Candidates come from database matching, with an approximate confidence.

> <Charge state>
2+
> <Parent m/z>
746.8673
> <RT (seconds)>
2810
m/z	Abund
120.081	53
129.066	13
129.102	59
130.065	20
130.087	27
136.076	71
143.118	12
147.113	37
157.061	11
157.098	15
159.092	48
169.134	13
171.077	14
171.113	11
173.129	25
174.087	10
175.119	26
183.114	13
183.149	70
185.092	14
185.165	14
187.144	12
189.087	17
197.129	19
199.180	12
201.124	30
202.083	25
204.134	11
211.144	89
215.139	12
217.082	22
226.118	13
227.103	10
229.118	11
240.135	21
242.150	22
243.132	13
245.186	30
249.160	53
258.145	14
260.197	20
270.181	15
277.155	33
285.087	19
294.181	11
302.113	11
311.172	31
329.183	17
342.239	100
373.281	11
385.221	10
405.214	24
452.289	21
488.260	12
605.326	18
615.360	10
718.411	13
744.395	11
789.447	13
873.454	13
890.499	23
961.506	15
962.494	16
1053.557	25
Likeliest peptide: WDSEFVQLHFGK
Probability: 0.35
Neutral mass: 1491.720 Da
What each peak is: 147.113 -> y1, 204.134 -> y2, 488.260 -> y4, 302.113 -> b2, 129.102 -> y1-H2O, 130.087 -> y1-NH3, 120.081 -> Imm-F, 159.092 -> Imm-W

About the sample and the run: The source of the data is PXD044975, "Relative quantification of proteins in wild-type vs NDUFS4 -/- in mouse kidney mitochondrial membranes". The sample analysed here came from Mus musculus. Experimental condition: material: kidney mitochondrial membranes; genotype: wild type; health: healthy; time: age 4-5 weeks. The enzyme used for digestion was trypsin. Spectra were recorded on Q Exactive HF using HCD fragmentation.